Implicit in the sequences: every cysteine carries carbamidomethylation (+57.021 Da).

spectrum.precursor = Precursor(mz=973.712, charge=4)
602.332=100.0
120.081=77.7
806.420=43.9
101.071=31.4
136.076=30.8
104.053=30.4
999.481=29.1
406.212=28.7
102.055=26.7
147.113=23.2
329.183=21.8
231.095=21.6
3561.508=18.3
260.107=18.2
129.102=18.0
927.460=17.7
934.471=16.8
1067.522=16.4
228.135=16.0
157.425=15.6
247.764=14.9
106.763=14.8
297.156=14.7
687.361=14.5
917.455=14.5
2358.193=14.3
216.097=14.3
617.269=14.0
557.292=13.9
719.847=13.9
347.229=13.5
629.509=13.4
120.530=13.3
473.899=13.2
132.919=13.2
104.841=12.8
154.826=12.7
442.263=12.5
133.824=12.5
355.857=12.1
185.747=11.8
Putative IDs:
#1 ISQIDLFTEPEGLGLLNSYFDDTEEMQGFPVMQK (low, 60%)
Assigned peaks: 147.113 (y1); 406.212 (y3); 602.332 (y5); 806.420 (y7); 934.471 (y8); 329.183 (b3); 442.263 (b4); 557.292 (b5); 129.102 (y1-H2O); 917.455 (y8-NH3); 216.097 (int(SQ)); 228.135 (int(LN)); 231.095 (int(TE)); 260.107 (int(MQ)); 101.071 (immonium Q); 102.055 (immonium E); 104.053 (immonium M); 120.081 (immonium F); 136.076 (immonium Y)

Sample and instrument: The sample was sourced from Mus musculus. Sample conditions: strain: Fh1-/- clone 1 cell line; material: cells; genotype: Fh1 knockout; time: 48 hours culture; extract: RIME immunoprecipitation, on-bead tryptic digest. Digestion was done with trypsin. Measured on Q Exactive HF (HCD).